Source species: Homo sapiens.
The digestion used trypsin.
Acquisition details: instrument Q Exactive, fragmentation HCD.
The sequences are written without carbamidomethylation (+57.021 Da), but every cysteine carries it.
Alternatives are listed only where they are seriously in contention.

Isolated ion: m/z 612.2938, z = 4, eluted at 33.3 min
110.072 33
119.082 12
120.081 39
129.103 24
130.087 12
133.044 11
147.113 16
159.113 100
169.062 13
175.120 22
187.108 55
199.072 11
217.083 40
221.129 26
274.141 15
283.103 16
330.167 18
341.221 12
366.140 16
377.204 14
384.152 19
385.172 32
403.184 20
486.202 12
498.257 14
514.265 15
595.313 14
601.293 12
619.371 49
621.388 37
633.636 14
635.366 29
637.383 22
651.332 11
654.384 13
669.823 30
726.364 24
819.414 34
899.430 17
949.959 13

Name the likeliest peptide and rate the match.
QGNTFTCSVLHEGLHNHHTEK
Confidence: secure
Close rivals: -

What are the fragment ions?
147.113 y1 | 377.204 y3 | 514.265 y4 | 601.293 y10++ | 669.823 y11++ | 726.364 y12++ | 819.414 y14++ | 899.430 y15++ | 949.959 y16++ | 633.636 y16+++ | 129.103 y1-H2O | 130.087 y1-NH3 | 169.062 b2-NH3 | 283.103 b3-NH3 | 384.152 b4-NH3 | 110.072 imm H | 120.081 imm F | 133.044 imm C(cam)

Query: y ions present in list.
y1, y3, y4, y10, y11, y12, y14, y15 and y16.

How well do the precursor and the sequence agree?
The m/z calculates to 612.2884, so the error is +8.9 ppm.

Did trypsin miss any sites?
Zero.